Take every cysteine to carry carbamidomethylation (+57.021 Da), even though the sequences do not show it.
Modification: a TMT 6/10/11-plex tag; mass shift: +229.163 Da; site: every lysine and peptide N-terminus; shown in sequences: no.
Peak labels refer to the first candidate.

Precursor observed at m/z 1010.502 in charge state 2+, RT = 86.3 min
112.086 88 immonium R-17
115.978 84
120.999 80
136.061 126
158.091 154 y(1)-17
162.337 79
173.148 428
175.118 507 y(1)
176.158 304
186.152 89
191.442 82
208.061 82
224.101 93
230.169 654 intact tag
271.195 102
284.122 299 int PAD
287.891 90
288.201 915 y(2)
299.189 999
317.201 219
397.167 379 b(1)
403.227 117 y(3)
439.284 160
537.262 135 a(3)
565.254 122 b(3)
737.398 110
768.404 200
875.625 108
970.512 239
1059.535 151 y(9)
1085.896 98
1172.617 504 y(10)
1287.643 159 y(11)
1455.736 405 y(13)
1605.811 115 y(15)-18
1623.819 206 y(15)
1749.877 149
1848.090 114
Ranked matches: {"S(+79.97)PAPADIAQTVQEDLR": "very high, 99%"}
Elemental formula: C80[13C]4H140N22[15N]O32P | Calculated monoisotopic mass: 2018.9877 Da | Explained intensity: 55% | Bond coverage: 8 of 15 | Source protein: Ras GTPase-activating protein-binding protein 1 (G3BP1, Q13283) | Position in protein: 232-247 | Species: Homo sapiens | Observed mass: 2018.989 Da | Peptide ends: one end was not made by the enzyme | Residues the ladder does not order: P2-A3, P4-A5, A8-E13

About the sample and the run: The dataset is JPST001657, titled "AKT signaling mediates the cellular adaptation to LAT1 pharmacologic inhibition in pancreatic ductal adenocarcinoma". This one is from Homo sapiens. Proteolysis was carried out with trypsin. MS instrument: Q Exactive.